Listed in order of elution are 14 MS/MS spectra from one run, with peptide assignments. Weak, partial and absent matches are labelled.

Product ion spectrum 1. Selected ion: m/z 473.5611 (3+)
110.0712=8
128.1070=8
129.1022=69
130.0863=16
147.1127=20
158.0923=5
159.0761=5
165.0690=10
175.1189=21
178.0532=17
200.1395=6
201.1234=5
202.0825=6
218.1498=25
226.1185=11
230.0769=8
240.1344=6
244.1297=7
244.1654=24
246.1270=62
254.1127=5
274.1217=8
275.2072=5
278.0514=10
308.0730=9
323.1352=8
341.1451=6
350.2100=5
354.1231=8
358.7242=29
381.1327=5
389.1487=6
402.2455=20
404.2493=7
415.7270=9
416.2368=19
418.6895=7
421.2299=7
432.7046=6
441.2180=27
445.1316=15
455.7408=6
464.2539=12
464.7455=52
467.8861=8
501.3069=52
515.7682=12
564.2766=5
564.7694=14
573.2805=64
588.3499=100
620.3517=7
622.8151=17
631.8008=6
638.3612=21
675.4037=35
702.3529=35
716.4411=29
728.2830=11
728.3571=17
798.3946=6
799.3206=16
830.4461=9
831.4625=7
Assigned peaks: 175.1189 y1 +R; 402.2455 y3 +NI; 702.3529 y6 +NDA; 830.4461 y7 +K; 415.7270 y7^2+; 515.7682 y9^2+ +AE; 573.2805 y10^2+ +D; 622.8151 y11^2+ +V; 274.1217 b2 +(+43.01)-MV; 389.1487 b3 +D; 158.0923 y1-17; 564.2766 y10-18^2+; 564.7694 y10-17^2+; 246.1270 a2; 467.8861 prec-17^3+
Best hit: (+43.01)-MVDAEKNDANIR, probability 80%

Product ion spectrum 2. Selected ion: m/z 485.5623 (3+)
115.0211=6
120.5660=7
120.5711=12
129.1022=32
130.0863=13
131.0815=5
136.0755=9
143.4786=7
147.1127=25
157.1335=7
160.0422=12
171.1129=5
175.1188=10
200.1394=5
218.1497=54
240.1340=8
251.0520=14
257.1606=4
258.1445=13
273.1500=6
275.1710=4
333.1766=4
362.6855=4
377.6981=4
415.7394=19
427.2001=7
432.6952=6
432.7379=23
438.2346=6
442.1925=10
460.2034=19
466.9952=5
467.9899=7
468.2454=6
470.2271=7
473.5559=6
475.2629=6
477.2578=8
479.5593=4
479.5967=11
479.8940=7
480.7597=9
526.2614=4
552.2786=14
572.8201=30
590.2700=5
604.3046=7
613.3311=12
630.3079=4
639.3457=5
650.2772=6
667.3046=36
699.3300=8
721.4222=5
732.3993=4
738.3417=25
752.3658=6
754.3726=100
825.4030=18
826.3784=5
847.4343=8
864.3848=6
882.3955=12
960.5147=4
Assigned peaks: 147.1127 y1 +K; 275.1710 y2 +Q; 438.2346 y3 +Y; 552.2786 y4 +N; 667.3046 y5 +D; 738.3417 y6 +A; 882.3955 y8 +GS; 258.1445 b2 +(+42.01)-SK; 460.2034 b4 +SD; 630.3079 b6 +IG; 129.1022 y1-18; 130.0863 y1-17; 257.1606 y2-18; 650.2772 y5-17; 864.3848 y8-18; 432.6952 y8-18^2+; 590.2700 y11-18^2+; 240.1340 b2-18; 120.5711 b2-18^2+; 442.1925 b4-18; 699.3300 b7-18; 479.5593 prec-18^3+; 136.0755 Y immonium; 479.8940 prec-18^3+ M+1
Best hit: (+42.01)-SKSDIGSADNYQK, probability 70%; else SK(+42.01)SDIGSADNYQK, probability 15%

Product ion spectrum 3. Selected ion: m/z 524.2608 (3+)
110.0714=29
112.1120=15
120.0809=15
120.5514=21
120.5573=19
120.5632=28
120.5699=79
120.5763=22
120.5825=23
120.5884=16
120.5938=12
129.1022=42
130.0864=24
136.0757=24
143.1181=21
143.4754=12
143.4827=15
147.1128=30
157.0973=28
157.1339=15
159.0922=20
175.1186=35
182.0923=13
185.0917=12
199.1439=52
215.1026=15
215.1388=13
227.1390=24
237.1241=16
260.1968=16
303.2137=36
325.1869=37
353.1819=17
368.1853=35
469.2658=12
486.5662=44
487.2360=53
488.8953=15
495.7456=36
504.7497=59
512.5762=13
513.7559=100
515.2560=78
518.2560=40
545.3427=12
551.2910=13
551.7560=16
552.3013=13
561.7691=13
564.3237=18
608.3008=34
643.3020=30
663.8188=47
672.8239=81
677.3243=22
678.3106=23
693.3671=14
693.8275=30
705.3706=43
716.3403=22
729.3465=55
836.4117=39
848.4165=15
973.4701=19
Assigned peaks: 175.1186 y1 +R; 303.2137 y2 +K; 545.3427 y4 +LE; 705.3706 y5 +C(+57.02); 836.4117 y6 +M; 973.4701 y7 +H; 487.2360 y7^2+; 551.7560 y8^2+ +E; 608.3008 y9^2+ +L; 672.8239 y10^2+ +E; 716.3403 y11^2+ +S; 227.1390 b2 +(+26.02)-LS; 469.2658 b4 +EL; 368.1853 b6^2+ +EH; 663.8188 y10-18^2+; 112.1120 a1; 199.1439 a2; 518.2560 prec-18^3+; 110.0714 H immonium
Best hit: (+26.02)-LSELEHMC(+57.02)LEKR, probability 75%

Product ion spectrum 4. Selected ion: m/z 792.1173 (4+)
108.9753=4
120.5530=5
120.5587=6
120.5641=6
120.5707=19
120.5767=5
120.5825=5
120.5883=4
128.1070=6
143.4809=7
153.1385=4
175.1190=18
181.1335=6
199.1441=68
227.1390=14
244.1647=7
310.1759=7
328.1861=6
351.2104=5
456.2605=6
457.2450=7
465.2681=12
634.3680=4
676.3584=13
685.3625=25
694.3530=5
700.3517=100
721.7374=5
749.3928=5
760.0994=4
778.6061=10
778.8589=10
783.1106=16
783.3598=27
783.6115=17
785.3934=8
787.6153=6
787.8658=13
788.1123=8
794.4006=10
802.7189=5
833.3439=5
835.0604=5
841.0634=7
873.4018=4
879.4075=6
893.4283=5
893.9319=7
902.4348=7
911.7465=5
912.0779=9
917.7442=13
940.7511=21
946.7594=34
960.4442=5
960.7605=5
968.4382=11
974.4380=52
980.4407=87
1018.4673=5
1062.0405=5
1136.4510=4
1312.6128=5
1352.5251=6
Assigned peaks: 175.1190 y1 +R; 244.1647 y3^2+ +RR; 351.2104 y5^2+ +VD; 465.2681 y7^2+ +LD; 685.3625 y11^2+; 457.2450 y11^3+; 794.4006 y13^2+ +SM; 902.4348 y15^2+ +TD; 802.7189 y20^3+; 841.0634 y21^3+ +D; 879.4075 y22^3+ +D; 917.7442 y23^3+ +D; 946.7594 y24^3+ +S; 980.4407 y25^3+ +T; 227.1390 b2 +(+42.01)-AL; 328.1861 b3 +T; 833.3439 b15^2+; 456.2605 y7-18^2+; 676.3584 y11-18^2+; 785.3934 y13-18^2+; 893.4283 y15-18^2+; 893.9319 y15-17^2+; 310.1759 b3-18; 199.1441 a2; 787.6153 prec-18^4+; 787.8658 prec-17^4+; 788.1123 prec-17^4+ M+1
Best hit: (+42.01)-ALTSDDDRPYADTDSMPEVDLDVDRRR, probability 85%
Modified residues: acetylation on the N-terminus
Elemental formula: C129H205N39O52S
Calculated mass: 3164.4316 Da

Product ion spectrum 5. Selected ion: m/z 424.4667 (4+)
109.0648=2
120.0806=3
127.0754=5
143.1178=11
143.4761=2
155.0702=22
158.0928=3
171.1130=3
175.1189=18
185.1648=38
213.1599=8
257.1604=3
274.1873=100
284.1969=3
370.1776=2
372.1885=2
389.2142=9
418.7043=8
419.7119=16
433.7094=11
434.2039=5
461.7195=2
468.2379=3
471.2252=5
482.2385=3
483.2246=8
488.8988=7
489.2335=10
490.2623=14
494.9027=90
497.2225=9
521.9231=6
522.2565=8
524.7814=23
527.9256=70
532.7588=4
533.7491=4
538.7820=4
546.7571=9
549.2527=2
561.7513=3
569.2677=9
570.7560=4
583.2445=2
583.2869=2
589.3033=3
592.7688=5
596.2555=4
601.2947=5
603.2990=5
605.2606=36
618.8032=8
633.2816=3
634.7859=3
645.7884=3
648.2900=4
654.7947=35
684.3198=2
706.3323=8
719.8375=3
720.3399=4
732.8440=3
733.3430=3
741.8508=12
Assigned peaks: 175.1189 y1 +R; 274.1873 y2 +V; 389.2142 y3 +D; 490.2623 y4 +T; 549.2527 y9^2+; 592.7688 y10^2+ +S; 706.3323 y12^2+ +VQ; 741.8508 y13^2+ +A; 213.1599 b2 +LV; 284.1969 b3 +A; 158.0928 y1-17; 257.1604 y2-17; 372.1885 y3-17; 648.2900 y11-17^2+; 732.8440 y13-18^2+; 733.3430 y13-17^2+; 185.1648 a2
Best hit: LVAVQSMVPLETDVR + a calcium ion in place of two protons (+37.947 Da) (site open), probability 90%

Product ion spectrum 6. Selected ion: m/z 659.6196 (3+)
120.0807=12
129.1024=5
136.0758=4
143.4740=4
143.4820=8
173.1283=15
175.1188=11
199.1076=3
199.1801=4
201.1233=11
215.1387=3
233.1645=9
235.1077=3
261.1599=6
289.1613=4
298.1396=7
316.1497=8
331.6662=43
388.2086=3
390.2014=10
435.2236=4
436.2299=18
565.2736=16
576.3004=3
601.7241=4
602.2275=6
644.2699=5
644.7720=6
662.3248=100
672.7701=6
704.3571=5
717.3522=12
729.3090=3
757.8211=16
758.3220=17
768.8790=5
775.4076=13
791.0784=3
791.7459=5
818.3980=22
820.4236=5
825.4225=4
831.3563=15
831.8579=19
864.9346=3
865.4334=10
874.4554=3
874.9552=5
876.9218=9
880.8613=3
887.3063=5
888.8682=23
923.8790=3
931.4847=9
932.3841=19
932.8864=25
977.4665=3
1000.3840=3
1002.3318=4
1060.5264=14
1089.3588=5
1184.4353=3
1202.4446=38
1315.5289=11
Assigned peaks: 175.1188 y1 +R; 289.1613 y2 +N; 436.2299 y3 +F; 565.2736 y4 +E; 662.3248 y5 +P; 331.6662 y5^2+; 775.4076 y6 +L; 388.2086 y6^2+; 977.4665 y8 +SD; 672.7701 y11^2+ +DD(+21.98)D; 729.3090 y12^2+ +L; 757.8211 y13^2+ +G; 831.3563 y14^2+ +F; 888.8682 y15^2+ +D; 932.3841 y16^2+ +S; 201.1233 b2 +LS; 316.1497 b3 +D; 1000.3840 b9; 1202.4446 b11 +SD; 1315.5289 b12 +L; 923.8790 y16-17^2+; 298.1396 b3-18; 1184.4353 b11-18; 173.1283 a2; 120.0807 F immonium; 758.3220 y13^2+ M+1; 831.8579 y14^2+ M+1; 932.8864 y16^2+ M+1
Best hit: LSDFGLDDDSDLPEFNR with a sodium ion in place of a proton (+21.982 Da); the site is not settled, probability 90%

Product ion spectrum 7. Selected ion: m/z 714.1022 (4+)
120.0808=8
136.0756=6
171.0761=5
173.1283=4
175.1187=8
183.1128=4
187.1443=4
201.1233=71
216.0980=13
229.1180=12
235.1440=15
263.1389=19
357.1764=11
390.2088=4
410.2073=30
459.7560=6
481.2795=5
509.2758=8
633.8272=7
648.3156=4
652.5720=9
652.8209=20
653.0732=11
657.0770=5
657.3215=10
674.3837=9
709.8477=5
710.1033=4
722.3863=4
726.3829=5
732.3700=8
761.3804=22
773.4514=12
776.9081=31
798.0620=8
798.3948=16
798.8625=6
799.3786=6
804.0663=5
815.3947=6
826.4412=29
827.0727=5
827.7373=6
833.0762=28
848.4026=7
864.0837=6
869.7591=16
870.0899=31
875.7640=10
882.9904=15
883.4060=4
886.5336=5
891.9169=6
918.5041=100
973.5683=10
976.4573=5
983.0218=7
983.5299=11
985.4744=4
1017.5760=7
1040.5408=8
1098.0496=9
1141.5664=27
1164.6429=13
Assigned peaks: 175.1187 y1 +R; 633.8272 y10^2+; 726.3829 y11^2+ +K(+57.02); 776.9081 y12^2+ +T; 826.4412 y13^2+ +V; 882.9904 y14^2+ +L; 918.5041 y15^2+ +A; 983.0218 y16^2+ +E; 1040.5408 y17^2+ +D; 1098.0496 y18^2+ +D; 732.3700 y18^3+; 1141.5664 y19^2+ +S; 761.3804 y19^3+; 804.0663 y20^3+ +Q; 833.0762 y21^3+ +S; 875.7640 y22^3+ +Q; 657.0770 y22^4+; 229.1180 b2 +DI; 357.1764 b3 +Q; 201.1233 a2; 709.8477 prec-17^4+; 216.0980 internal-QS; 136.0756 Y immonium; 710.1033 prec-17^4+ M+1; 983.5299 y16^2+ M+1
Best hit: DIQSQSDDEALVTK(+57.02)YRNDLESLTR, probability 85%
Modified residues: carbamidomethylation on K14
Elemental formula: C118H193N35O47
Calculated mass: 2852.3788 Da

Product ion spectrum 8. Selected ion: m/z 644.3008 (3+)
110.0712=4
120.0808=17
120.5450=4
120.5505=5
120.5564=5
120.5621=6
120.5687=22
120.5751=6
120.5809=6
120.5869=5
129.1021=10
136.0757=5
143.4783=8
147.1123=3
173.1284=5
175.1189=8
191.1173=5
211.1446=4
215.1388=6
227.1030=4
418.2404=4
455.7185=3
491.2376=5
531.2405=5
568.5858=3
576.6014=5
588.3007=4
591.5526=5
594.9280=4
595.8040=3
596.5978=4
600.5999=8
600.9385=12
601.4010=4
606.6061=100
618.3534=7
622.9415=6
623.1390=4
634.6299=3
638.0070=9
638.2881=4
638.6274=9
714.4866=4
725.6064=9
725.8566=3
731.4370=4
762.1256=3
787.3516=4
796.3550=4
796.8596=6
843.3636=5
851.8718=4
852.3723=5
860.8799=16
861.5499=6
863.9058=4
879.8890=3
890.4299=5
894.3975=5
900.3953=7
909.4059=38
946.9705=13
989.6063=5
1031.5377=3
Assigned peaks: 175.1189 y1 +R; 418.2404 y4 +VGS; 618.3534 y6 +SI; 731.4370 y7 +L; 796.3550 y14^2+; 531.2405 y14^3+; 860.8799 y15^2+ +E; 909.4059 y16^2+ +P; 606.6061 y16^3+; 211.1446 b2 +IP; 787.3516 y14-18^2+; 851.8718 y15-18^2+; 852.3723 y15-17^2+; 900.3953 y16-18^2+; 638.6274 prec-17^3+; 120.0808 F immonium; 796.8596 y14^2+ M+1
Best hit: IPEEFESC(+57.02)GLLSIVGSR and a calcium ion in place of two protons (+37.947 Da), position not fixed by the fragments, probability 40%

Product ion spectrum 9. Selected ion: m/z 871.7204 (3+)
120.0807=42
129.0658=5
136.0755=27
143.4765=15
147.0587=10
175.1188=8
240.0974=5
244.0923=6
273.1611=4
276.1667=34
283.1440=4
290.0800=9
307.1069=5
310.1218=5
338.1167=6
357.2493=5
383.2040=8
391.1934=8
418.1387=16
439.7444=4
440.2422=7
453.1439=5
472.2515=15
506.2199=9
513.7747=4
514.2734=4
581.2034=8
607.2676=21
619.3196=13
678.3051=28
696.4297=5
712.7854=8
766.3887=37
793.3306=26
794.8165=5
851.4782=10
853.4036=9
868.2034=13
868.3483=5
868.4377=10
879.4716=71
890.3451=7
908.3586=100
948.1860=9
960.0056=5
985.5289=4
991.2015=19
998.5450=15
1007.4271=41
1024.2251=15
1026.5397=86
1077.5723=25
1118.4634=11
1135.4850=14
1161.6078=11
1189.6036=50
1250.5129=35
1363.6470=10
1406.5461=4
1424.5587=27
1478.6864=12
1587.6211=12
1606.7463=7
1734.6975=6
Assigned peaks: 175.1188 y1 +R; 276.1667 y2 +T; 391.1934 y3 +D; 506.2199 y4 +D; 607.2676 y5 +T; 678.3051 y6 +A; 793.3306 y7 +D; 908.3586 y8 +D; 1007.4271 y9 +V; 1135.4850 y10 +Q; 1250.5129 y11 +D; 1424.5587 y12 +C(+71.04); 712.7854 y12^2+; 1587.6211 y13 +Y; 1734.6975 y14 +F; 472.2515 b4; 619.3196 b5 +F; 766.3887 b6 +F; 879.4716 b7 +L; 440.2422 b7^2+; 1026.5397 b8 +F; 513.7747 b8^2+; 1189.6036 b9 +Y; 1363.6470 b10 +C(+71.04); 1478.6864 b11 +D; 1606.7463 b12 +Q; 853.4036 b13^2+ +V; 890.3451 y8-18; 1118.4634 y10-17; 1406.5461 y12-18; 851.4782 a7; 998.5450 a8; 1161.6078 a9; 244.0923 internal-DQ; 290.0800 internal-C(+71.04)D; 310.1218 internal-YC(+71.04)-28; 338.1167 internal-YC(+71.04); 418.1387 internal-C(+71.04)DQ; 453.1439 internal-YC(+71.04)D; 581.2034 internal-YC(+71.04)DQ; 120.0807 F immonium; 136.0755 Y immonium; 514.2734 b8^2+ M+1
Best hit: RISDFFLFYC(+71.04)DQVDDATDDTR, probability 90%
Modified residues: propionamide on C10
Elemental formula: C114H165N29O40S
Calculated mass: 2612.1489 Da

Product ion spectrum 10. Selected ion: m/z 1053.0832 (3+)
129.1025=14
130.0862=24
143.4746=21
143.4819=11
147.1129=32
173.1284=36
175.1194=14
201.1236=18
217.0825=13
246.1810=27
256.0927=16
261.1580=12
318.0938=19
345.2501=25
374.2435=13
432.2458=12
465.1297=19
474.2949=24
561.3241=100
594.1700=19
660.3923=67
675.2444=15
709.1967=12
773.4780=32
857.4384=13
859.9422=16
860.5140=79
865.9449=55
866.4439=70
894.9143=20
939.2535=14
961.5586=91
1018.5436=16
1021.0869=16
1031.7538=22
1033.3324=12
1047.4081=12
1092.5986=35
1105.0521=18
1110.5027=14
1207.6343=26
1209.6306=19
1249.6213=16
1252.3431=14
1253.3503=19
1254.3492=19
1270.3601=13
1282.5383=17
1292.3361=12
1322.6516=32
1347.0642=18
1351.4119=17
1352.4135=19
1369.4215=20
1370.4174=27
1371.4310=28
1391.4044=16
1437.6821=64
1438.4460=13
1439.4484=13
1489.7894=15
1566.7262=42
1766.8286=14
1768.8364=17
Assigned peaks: 147.1129 y1 +K; 246.1810 y2 +V; 345.2501 y3 +V; 173.1284 y3^2+; 474.2949 y4 +E; 561.3241 y5 +S; 660.3923 y6 +V; 773.4780 y7 +L; 860.5140 y8 +S; 961.5586 y9 +T; 1092.5986 y10 +M; 1207.6343 y11 +D; 1322.6516 y12 +D; 1437.6821 y13 +D; 1566.7262 y14 +E; 1766.8286 y16 +SL; 1282.5383 y23^2+; 1347.0642 y24^2+ +E; 318.0938 b3 +SDD; 465.1297 b4 +M(+15.99); 594.1700 b5 +E; 709.1967 b6 +D; 939.2535 b8 +DD; 1292.3361 b11 +D(+21.98)DT; 1391.4044 b12 +V; 129.1025 y1-18; 130.0862 y1-17; 1031.7538 prec-64^3+; 1047.4081 prec-17^3+; 201.1236 internal-TV; 217.0825 internal-DT
Best hit: SDDM(+15.99)EDDDDDTVSLEDDDMTSLVSEVVK plus a sodium ion in place of a proton (+21.982 Da), site not determined, probability 90%

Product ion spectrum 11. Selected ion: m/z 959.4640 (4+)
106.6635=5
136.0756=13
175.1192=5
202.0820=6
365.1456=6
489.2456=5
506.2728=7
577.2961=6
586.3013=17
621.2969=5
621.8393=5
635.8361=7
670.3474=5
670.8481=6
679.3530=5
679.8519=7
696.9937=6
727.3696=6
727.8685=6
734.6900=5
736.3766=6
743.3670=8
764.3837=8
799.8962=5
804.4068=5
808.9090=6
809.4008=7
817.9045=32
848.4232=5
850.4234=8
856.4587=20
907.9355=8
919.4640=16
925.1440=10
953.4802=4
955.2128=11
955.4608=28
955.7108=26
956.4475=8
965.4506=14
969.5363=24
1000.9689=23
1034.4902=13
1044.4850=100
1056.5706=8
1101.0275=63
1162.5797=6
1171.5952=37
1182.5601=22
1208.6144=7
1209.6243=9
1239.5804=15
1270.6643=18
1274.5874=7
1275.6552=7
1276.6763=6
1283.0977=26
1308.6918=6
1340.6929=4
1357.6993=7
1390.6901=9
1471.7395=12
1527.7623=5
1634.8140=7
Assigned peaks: 175.1192 y1 +R; 506.2728 y3 +W(+31.99)L; 621.2969 y4 +D; 848.4232 y6 +NI; 919.4640 y7 +A; 1034.4902 y8 +D; 1162.5797 y9 +K; 1390.6901 y11 +DL; 1527.7623 y12 +H; 764.3837 y12^2+; 799.8962 y13^2+ +A; 850.4234 y14^2+ +T; 907.9355 y15^2+ +D; 965.4506 y16^2+ +D; 1000.9689 y17^2+ +A; 1044.4850 y18^2+ +S; 1101.0275 y19^2+ +I; 1182.5601 y20^2+ +Y; 1239.5804 y21^2+ +N; 1283.0977 y22^2+ +S; 743.3670 b7; 856.4587 b8 +L; 969.5363 b9 +L; 1056.5706 b10 +S; 1171.5952 b11 +D; 586.3013 b11^2+; 1270.6643 b12 +V; 635.8361 b12^2+; 1357.6993 b13 +S; 679.3530 b13^2+; 1471.7395 b14 +N; 736.3766 b14^2+; 1634.8140 b15 +Y; 817.9045 b15^2+; 953.4802 b18^2+ +ISA; 489.2456 y3-17; 956.4475 y16-18^2+; 1274.5874 y22-17^2+; 577.2961 b11-18^2+; 670.3474 b13-18^2+; 727.3696 b14-18^2+; 955.2128 prec-17^4+; 202.0820 internal-SN; 365.1456 internal-SNY; 136.0756 Y immonium; 670.8481 b13-18^2+ M+1; 679.8519 b13^2+ M+1; 727.8685 b14-18^2+ M+1; 955.4608 prec-17^4+ M+1; 955.7108 prec-17^4+ M+2
Best hit: ATDLRADLLSDVSNYISADDTAHDLKDANIDW(+31.99)LR, probability 85%
Modified residues: dioxidation on W32
Elemental formula: C163H256N46O61
Calculated mass: 3833.8344 Da

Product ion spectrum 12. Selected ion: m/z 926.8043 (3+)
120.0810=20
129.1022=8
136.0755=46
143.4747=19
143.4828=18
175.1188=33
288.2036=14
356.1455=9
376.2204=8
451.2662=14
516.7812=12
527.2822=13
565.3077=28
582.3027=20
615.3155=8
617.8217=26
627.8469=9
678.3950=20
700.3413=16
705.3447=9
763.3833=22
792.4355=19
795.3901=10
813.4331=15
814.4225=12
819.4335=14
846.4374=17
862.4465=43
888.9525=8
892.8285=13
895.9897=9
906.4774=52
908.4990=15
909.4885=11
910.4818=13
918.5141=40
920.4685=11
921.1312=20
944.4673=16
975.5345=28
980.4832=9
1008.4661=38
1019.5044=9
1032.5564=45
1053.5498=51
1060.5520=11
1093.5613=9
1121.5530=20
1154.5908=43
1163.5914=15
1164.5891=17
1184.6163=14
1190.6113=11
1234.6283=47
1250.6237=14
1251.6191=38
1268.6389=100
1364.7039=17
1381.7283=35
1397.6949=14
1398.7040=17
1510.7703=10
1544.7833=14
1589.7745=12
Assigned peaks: 175.1188 y1 +R; 288.2036 y2 +L; 451.2662 y3 +Y; 565.3077 y4 +N; 678.3950 y5 +L; 792.4355 y6 +N; 906.4774 y7 +N; 1053.5498 y8 +F; 527.2822 y8^2+; 1154.5908 y9 +T; 1268.6389 y10 +N; 1381.7283 y11 +L; 1544.7833 y12 +Y; 763.3833 b6; 862.4465 b7 +V; 975.5345 b8 +I; 1032.5564 b9 +G; 516.7812 b9^2+; 1163.5914 b10 +M; 582.3027 b10^2+; 1234.6283 b11 +A; 617.8217 b11^2+; 1397.6949 b12 +Y; 1510.7703 b13 +L; 1164.5891 b20^2+; 1250.6237 y10-18; 1251.6191 y10-17; 1364.7039 y11-17; 615.3155 b5-17; 921.1312 prec-17^3+; 120.0810 F immonium; 136.0755 Y immonium; 1398.7040 b12 M+1
Best hit: VFEK(+57.02)AMVIGMAYLNTFNNLNYLR, probability 40%; else (+57.02)-VFEKAMVIGMAYLNTFNNLNYLR, probability 15%; else VFE(+57.02)KAMVIGMAYLNTFNNLNYLR, probability 15%

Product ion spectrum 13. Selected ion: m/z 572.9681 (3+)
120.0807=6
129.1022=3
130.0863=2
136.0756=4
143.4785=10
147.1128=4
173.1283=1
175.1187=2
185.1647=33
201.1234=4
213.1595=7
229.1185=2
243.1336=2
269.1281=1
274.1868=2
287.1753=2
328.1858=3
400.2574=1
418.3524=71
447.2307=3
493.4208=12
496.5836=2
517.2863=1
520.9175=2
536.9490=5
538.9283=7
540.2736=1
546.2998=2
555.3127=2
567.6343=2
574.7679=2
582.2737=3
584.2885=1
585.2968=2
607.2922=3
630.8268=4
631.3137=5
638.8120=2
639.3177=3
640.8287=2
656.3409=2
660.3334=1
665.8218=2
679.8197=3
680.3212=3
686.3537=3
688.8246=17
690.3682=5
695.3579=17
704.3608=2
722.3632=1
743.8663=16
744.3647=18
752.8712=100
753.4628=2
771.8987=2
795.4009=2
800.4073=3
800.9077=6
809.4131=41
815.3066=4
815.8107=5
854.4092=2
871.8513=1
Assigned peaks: 147.1128 y1 +K; 585.2968 y4 +QFY; 656.3409 y5 +A; 582.2737 y9^2+; 638.8120 y10^2+ +I; 695.3579 y11^2+ +L; 752.8712 y12^2+ +D; 809.4131 y13^2+ +I; 213.1595 b2 +VI; 328.1858 b3 +D; 129.1022 y1-18; 130.0863 y1-17; 639.3177 y5-17; 686.3537 y11-18^2+; 743.8663 y12-18^2+; 744.3647 y12-17^2+; 800.4073 y13-18^2+; 800.9077 y13-17^2+; 185.1647 a2; 201.1234 internal-ID-28; 229.1185 internal-ID; 120.0807 F immonium; 136.0756 Y immonium
Best hit: VIDLIVQELAQFYK and a calcium ion in place of two protons (+37.947 Da), position not fixed by the fragments, probability 90%

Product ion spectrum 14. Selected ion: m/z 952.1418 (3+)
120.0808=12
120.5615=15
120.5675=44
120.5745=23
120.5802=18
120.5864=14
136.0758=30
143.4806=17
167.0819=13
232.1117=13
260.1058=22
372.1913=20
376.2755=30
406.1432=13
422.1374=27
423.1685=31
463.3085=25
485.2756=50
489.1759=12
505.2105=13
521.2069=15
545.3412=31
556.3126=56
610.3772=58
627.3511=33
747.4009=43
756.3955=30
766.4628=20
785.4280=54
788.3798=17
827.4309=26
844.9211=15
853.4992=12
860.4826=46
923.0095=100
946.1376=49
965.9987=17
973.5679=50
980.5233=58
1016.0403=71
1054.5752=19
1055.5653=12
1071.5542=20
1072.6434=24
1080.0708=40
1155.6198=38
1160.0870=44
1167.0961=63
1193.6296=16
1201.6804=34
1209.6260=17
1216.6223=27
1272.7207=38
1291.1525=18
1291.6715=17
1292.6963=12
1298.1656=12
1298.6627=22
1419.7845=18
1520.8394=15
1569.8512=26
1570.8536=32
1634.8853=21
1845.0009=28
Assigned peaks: nothing assigned
Best hit: unknown

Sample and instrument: Sampled organism(s): Caenorhabditis elegans. Sample details: treatment: BS3 cross-linking; dose: 0.5 mM BS3; extract: in-gel trypsin digest of cross-linked bands. Proteins were proteolysed with trypsin. The measurements were made on Orbitrap Ascend.